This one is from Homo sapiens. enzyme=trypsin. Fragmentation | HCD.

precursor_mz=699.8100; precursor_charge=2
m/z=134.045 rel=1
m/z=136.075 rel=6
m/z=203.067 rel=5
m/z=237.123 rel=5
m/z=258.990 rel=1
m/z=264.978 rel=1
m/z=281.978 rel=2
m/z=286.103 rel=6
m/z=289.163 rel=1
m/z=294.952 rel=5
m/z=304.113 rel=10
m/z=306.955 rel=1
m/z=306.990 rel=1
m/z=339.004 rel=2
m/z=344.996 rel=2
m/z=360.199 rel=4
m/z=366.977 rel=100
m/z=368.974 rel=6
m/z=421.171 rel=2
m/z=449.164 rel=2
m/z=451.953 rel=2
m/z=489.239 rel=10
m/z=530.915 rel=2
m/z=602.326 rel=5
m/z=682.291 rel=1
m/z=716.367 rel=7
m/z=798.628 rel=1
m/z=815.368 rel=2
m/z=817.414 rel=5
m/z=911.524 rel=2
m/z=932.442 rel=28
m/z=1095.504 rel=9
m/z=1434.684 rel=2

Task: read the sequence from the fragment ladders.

The precursor's neutral mass is 1397.605 Da, given m/z 699.8100 and charge 2+.

Series: y; read from: C-terminus; start: water plus a proton (19.018):
y2 289.163: +270.145 = a gap that fits N + R (order open)
y3 360.199: +71.036 = A
y4 489.239: +129.040 = E
y5 602.326: +113.087 = L/I
y6 716.367: +114.041 = N
y7 817.414: +101.047 = T
y8 932.442: +115.028 = possibly D
y9 1095.504: +163.062 = Y
Step from the final y ion to the whole peptide (MH+): 303.11 = an open gap

b series read N-terminus first; origin at a proton (1.007):
b2 203.067: +202.060 = a gap that fits A + M, or D + S (order open)
b3 304.113: +101.046 = T

So far the sequence reads [gap 202.060]TY[gap 115.028]TNLEA[gap 270.145], with masses in place of the unread parts. L is written for L/I.

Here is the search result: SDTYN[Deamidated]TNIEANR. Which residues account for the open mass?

202.060: SD, 202.059 by calculation
115.028: N[Deamidated], 115.027 by calculation
270.145: NR, 270.144 by calculation
Total: 1397.606 Da calculated, 1397.605 Da from the precursor.

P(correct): 99%
Assigned peaks:
136.075: imm. Y
203.067: b2
286.103: b3-H2O
289.163: y2
304.113: b3
360.199: y3
449.164: b4-H2O
489.239: y4
602.326: y5
716.367: y6
817.414: y7
932.442: y8
1095.504: y9